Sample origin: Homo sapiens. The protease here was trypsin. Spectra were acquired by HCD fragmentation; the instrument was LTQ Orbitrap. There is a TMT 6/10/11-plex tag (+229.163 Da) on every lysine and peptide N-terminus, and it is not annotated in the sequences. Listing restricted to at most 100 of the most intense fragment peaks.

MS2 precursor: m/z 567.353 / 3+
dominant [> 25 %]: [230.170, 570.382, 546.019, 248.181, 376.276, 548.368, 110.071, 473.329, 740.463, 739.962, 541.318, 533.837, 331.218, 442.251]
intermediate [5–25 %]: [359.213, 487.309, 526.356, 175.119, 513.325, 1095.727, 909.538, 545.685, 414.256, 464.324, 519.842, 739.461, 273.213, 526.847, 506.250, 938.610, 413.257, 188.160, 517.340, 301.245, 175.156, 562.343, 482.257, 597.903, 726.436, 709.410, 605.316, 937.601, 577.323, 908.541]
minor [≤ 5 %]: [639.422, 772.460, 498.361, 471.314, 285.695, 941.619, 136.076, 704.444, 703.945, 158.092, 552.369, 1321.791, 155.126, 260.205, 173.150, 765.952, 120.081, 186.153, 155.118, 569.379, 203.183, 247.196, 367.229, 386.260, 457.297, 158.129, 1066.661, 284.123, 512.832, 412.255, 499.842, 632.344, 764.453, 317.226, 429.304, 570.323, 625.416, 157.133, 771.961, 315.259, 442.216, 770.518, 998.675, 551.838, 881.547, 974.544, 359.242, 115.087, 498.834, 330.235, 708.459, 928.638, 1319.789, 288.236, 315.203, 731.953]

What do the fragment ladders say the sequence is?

Precursor at m/z 567.353 and 3+, hence neutral mass 1699.037 Da.

Here is the y series, read from the C-terminus and starting from water plus a proton (19.018):
y1 376.276: +357.258 = K(+229.16)
y2 473.329: +97.053 = P
y3 570.382: +97.053 = P
y5 998.675: +428.293 = perhaps A + K(+229.16) (order unknown)
y6 1095.727: +97.052 = P
Delta (MH+ - last y): 604.32 = a stretch of undetermined residues

With a proton (1.007) as the starting point, the b ladder from the N-terminus reads:
b1 359.213: +358.206 = E with the terminal +229.16
b2 506.250: +147.037 = M(+15.99)
b3 605.316: +99.066 = V

The steps fix EM(ox)VP[428.293]PPK, where a mass stands for residues that they leave open.

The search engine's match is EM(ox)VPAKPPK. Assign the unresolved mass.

AK(tmt) weighs 428.295, for the gap of 428.293.
Its calculated mass is 1699.031 Da, and the precursor gives 1699.037.

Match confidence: 99%
Fragment annotation: y1 (376.276), y2 (473.329), y3 (570.382), y3^2 (285.695), y4^2 (464.324), y5 (998.675), y5^2 (499.842), y6 (1095.727), y6^2 (548.368), y7^2 (597.903), b1 (359.213), b2 (506.250), b3 (605.316), y3-18 (552.369), b2-64 (442.251), b3-64 (541.318), b5-64 (709.410), b6-64 (1066.661), a1 (331.218), a3 (577.323), precursor-64^3 (546.019), PAK internal (526.356), cleaved tag (230.170)